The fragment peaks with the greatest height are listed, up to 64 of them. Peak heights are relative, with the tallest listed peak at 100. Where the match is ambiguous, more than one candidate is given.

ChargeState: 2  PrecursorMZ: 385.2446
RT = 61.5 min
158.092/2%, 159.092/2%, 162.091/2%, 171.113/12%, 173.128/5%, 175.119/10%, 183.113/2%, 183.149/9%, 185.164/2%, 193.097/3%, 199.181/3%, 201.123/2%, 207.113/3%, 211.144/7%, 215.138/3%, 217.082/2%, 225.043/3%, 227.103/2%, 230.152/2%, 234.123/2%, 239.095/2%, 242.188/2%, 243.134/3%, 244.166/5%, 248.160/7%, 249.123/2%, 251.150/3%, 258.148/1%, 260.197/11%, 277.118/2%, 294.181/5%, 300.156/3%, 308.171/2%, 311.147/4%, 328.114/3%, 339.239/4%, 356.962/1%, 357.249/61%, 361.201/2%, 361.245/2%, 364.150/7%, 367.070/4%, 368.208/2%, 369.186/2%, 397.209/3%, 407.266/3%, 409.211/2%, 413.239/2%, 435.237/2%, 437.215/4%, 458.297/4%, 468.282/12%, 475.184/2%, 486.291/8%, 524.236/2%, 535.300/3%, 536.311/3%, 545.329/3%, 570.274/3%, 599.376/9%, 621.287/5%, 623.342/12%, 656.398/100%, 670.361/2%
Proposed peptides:
- IGIEPLK | 99%
Mods: none | Precursor error: +0.1 ppm | Intensity explained: 63% | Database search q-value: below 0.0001 | Source protein: Bifunctional NAD(P)H-hydrate repair enzyme Nnr (nnr, O67377) | Location: 99-105 | Species: Aquifex aeolicus | Neutral mass: 768.475 Da
Peak identities:
158.092/2% = ?, 159.092/2% = ?, 162.091/2% = ?, 171.113/12% = b2, 173.128/5% = ?, 175.119/10% = ?, 183.113/2% = ?, 183.149/9% = internal-PL-CO, 185.164/2% = ?, 193.097/3% = ?, 199.181/3% = ?, 201.123/2% = ?, 207.113/3% = ?, 211.144/7% = internal-PL, 215.138/3% = internal-IE-CO, 217.082/2% = ?, 225.043/3% = ?, 227.103/2% = internal-EP, 230.152/2% = ?, 234.123/2% = ?, 239.095/2% = ?, 242.188/2% = y2-H2O, 243.134/3% = internal-IE, 244.166/5% = ?, 248.160/7% = ?, 249.123/2% = ?, 251.150/3% = ?, 258.148/1% = ?, 260.197/11% = y2, 277.118/2% = ?, 294.181/5% = ?, 300.156/3% = internal-GIE, 308.171/2% = ?, 311.147/4% = ?, 328.114/3% = ?, 339.239/4% = y3-H2O, 356.962/1% = ?, 357.249/61% = y3, 361.201/2% = ?, 361.245/2% = ?, 364.150/7% = ?, 367.070/4% = ?, 368.208/2% = ?, 369.186/2% = ?, 397.209/3% = internal-GIEP, 407.266/3% = ?, 409.211/2% = ?, 413.239/2% = b4, 435.237/2% = ?, 437.215/4% = ?, 458.297/4% = ?, 468.282/12% = y4-H2O, 475.184/2% = ?, 486.291/8% = y4, 524.236/2% = ?, 535.300/3% = ?, 536.311/3% = ?, 545.329/3% = ?, 570.274/3% = ?, 599.376/9% = y5, 621.287/5% = ?, 623.342/12% = ?, 656.398/100% = y6, 670.361/2% = ?

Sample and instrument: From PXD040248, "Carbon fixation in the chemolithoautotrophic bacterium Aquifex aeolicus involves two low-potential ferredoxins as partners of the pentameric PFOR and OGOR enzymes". The sample was taken from Aquifex aeolicus. Protein cleavage by trypsin. Precursors were fragmented using HCD; instrument: Q Exactive.